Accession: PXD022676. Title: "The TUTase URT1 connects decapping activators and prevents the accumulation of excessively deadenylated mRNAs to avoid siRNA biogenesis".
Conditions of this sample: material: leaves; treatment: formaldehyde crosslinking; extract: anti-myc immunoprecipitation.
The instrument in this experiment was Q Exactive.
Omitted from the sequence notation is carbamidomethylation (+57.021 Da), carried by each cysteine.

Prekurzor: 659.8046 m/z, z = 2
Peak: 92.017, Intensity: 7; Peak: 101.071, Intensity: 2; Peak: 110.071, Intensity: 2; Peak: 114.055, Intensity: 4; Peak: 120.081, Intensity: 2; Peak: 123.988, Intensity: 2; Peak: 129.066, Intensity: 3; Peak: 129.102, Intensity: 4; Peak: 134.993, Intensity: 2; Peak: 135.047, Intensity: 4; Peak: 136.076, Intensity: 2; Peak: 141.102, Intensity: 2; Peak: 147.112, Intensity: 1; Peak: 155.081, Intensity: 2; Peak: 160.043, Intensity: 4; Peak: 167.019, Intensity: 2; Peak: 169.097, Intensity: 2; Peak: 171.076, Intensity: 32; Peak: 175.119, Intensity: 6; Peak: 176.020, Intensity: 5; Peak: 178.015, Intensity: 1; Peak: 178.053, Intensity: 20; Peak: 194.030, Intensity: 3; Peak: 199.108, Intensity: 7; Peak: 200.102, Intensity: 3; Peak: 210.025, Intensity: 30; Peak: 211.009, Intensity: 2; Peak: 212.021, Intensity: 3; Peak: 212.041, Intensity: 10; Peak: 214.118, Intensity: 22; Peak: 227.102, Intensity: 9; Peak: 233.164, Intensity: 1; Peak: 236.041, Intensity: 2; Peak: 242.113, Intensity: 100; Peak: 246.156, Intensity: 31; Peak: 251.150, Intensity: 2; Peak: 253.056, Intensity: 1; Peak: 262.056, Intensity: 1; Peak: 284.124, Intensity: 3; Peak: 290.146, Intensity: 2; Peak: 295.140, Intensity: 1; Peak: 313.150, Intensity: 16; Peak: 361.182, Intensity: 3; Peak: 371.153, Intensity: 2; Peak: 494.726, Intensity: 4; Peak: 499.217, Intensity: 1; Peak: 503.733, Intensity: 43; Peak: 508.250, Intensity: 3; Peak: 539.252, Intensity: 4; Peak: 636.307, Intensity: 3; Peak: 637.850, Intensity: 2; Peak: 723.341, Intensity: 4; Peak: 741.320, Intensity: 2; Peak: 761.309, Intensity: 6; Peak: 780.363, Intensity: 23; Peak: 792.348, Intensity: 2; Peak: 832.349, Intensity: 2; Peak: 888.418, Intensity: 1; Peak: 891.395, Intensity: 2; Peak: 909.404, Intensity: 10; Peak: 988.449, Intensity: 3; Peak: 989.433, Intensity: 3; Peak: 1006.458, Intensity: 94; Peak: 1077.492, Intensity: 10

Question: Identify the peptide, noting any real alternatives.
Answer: (ac)-AGAAPEGSQFDAR (confidence 99%)

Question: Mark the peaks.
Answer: 101.071 imm Q | 114.055 b1 | 120.081 imm F | 129.066 int(GA) | 141.102 int(AP-CO) | 169.097 int(AP) | 171.076 b2 | 175.119 y1 | 199.108 int(PE-CO) | 200.102 int(GAA) | 214.118 a3 | 227.102 int(PE) | 242.113 b3 | 246.156 y2 | 284.124 int(PEG) | 295.140 b4-H2O | 313.150 b4 | 361.182 y3 | 371.153 int(PEGS) | 494.726 y9-H2O^2 | 499.217 int(PEGSQ) | 503.733 y9^2 | 508.250 y4 | 636.307 y5 | 723.341 y6 | 780.363 y7 | 891.395 y8-H2O | 909.404 y8 | 988.449 y9-H2O | 989.433 y9-NH3 | 1006.458 y9 | 1077.492 y10

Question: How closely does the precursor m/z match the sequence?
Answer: The error is -0.2 ppm, given a calculated m/z of 659.8047.

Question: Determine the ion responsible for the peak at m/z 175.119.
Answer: It is y1 at m/z 175.119: the last residue (R), charge 1+.

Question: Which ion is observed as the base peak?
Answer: The peak at m/z 242.113 is b3: the first 3 residues (AGA), charge 1+.

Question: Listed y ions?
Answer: y1, y2, y3, y4, y5, y6, y7, y8, y9 and y10.